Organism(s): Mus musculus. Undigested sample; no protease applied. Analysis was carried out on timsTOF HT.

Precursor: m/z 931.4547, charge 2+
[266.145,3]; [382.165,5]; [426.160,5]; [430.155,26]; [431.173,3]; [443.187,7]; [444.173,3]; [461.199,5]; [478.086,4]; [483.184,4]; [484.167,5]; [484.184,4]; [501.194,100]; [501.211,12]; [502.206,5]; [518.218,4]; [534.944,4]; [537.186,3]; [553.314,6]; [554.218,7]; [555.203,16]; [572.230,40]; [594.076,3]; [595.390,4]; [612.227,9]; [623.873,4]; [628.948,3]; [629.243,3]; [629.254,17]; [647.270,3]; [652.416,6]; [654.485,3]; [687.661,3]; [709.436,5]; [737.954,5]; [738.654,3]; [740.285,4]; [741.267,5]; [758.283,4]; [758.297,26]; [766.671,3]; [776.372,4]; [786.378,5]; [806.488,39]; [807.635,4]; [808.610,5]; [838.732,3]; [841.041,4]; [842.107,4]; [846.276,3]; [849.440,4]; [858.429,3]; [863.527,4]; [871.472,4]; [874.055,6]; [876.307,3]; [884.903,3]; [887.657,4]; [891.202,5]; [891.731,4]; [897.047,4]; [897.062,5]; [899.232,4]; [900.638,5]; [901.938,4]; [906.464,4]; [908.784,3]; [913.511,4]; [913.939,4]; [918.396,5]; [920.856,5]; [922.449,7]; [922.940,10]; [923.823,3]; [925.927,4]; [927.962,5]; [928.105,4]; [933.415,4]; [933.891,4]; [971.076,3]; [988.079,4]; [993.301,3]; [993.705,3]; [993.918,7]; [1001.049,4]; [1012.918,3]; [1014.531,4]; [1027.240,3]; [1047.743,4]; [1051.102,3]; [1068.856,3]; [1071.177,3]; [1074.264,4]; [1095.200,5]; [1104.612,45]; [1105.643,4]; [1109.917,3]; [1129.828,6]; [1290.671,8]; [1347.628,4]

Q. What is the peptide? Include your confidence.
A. (ac)-SEGNAAGEPSNPGGPRPLL 99%

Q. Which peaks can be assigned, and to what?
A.
430.155,b4
483.184,b5-H2O
484.167,b5-NH3
501.194,b5
554.218,b6-H2O
555.203,b6-NH3
572.230,b6
595.390,y5
612.227,b7-NH3
629.254,b7
652.416,y6
709.436,y7
740.285,b8-H2O
741.267,b8-NH3
758.297,b8
806.488,y8
858.429,y18-NH3(2+)
922.449,prec-H2O(2+)
922.940,prec-NH3(2+)
1104.612,y11
1290.671,y13

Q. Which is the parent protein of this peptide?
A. DNA-directed RNA polymerase III subunit RPC4 (Polr3d, Q91WD1), residues 2 to 20.

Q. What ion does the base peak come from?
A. m/z 501.194: b5, the first 5 residues (SEGNA), charge 1+.